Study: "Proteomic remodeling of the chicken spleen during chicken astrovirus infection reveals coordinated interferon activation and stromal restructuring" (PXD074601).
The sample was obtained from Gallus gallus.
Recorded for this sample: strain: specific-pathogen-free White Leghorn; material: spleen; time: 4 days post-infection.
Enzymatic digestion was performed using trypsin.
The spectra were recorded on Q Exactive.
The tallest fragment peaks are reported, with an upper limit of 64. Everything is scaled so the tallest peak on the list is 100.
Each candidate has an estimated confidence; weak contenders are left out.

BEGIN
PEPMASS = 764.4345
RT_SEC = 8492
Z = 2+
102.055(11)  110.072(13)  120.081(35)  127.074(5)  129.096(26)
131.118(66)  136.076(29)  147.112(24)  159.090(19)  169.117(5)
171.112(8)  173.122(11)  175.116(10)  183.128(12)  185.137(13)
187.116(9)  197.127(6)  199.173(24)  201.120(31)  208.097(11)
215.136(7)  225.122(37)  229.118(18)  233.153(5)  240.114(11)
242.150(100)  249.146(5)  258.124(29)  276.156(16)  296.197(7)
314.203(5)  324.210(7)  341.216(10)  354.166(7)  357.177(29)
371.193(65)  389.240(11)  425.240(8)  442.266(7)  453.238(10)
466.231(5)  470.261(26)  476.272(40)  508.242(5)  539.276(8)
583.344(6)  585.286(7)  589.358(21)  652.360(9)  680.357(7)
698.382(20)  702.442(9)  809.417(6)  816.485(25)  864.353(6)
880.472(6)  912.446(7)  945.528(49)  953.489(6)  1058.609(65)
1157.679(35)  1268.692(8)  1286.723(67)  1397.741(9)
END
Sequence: LQEVIENLLSLEK
ID confidence: 99%
Also possible: none
Modified residues: none
Chemical formula: C68H118N16O23
Precursor error: -0.7 ppm
Explained intensity: 57%
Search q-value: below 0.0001
Measured neutral mass: 1526.854 Da
Fragment assignments: 102.055 -> imm. E, 147.112 -> y1+, 225.122 -> b2-NH3+, 229.118 -> internal EV, 242.150 -> b2+, 276.156 -> y2+, 354.166 -> b3-NH3+, 357.177 -> internal QEV, 371.193 -> b3+, 389.240 -> y3+, 442.266 -> a4+, 453.238 -> b4-NH3+, 470.261 -> b4+, 476.272 -> y4+, 583.344 -> b5+, 589.358 -> y5+, 702.442 -> y6+, 816.485 -> y7+, 945.528 -> y8+, 1058.609 -> y9+, 1157.679 -> y10+, 1286.723 -> y11+, 1397.741 -> y12-NH3+